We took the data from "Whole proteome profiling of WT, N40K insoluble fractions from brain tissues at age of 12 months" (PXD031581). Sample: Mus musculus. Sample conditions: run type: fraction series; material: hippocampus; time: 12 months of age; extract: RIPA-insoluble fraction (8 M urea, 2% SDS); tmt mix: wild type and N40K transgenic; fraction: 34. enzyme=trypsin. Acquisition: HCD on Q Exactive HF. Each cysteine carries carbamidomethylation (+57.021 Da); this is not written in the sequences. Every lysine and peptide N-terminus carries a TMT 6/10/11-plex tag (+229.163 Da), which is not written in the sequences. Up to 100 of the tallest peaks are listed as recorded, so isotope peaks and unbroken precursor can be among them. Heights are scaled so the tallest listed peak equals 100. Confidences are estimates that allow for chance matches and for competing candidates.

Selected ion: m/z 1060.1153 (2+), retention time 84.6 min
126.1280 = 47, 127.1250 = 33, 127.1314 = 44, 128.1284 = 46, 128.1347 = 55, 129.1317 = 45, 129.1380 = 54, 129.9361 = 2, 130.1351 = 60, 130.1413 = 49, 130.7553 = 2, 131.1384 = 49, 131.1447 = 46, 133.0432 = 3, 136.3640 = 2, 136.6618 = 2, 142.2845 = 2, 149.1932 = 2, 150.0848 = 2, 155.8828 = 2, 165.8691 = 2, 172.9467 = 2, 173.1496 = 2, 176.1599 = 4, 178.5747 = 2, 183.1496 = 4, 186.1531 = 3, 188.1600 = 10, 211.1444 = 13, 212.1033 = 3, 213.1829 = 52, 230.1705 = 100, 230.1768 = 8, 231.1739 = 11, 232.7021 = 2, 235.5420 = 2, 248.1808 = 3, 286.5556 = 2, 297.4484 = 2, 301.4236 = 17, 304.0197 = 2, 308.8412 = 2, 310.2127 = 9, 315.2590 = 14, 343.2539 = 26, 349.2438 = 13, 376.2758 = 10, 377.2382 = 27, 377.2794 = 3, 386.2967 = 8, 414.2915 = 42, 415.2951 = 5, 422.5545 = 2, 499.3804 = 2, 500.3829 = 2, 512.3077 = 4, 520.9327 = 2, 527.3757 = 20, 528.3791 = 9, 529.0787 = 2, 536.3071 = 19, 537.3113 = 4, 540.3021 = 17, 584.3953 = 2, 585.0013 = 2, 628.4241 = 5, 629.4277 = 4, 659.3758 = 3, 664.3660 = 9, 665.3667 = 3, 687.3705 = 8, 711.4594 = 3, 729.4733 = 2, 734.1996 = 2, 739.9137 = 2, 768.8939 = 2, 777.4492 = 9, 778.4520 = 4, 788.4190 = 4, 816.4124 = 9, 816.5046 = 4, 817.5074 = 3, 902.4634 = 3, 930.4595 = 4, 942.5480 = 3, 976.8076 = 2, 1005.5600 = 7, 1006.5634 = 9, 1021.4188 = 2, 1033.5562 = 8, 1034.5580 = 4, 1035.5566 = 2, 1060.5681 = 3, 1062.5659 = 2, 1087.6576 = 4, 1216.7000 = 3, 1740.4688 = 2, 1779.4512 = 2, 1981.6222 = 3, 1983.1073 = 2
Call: LALTTSGCPLVIQCK (fairly high, 90%)
Chemical formula: C87[13C]8H165N21[15N]2O26S2
Calculated mass: 2118.1947 Da
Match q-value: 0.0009
Measured neutral mass: 2118.216 Da
Order taken from the database: G7-C8, P9-V11
Assignments:
- y1, 376.2758
- y2, 536.3071
- y3, 664.3660
- y4, 777.4492
- b1, 343.2539
- b2, 414.2915
- b3, 527.3757
- b4, 628.4241
- b5, 729.4733
- b6, 816.5046
- b8, 1033.5562
- b5-H2O, 711.4594
- a1, 315.2590
- a2, 386.2967
- a3, 499.3804
- a8, 1005.5600
- int(PLV), 310.2127
- imm. C(cam), 133.0432
- tag ion, 230.1705
- reporter, 126.1280
- reporter, 127.1250
- reporter, 127.1314
- reporter, 128.1284
- reporter, 128.1347
- reporter, 129.1317
- reporter, 129.1380
- reporter, 130.1351
- reporter, 130.1413
- reporter, 131.1384
- reporter, 131.1447
- tag ion M+1, 231.1739
- y1 M+1, 377.2794
- b2 M+1, 415.2951
- b3 M+1, 528.3791
- y2 M+1, 537.3113
- y3 M+1, 665.3667
- y4 M+1, 778.4520
- b6 M+1, 817.5074
- b8 M+1, 1034.5580
- b8 M+2, 1035.5566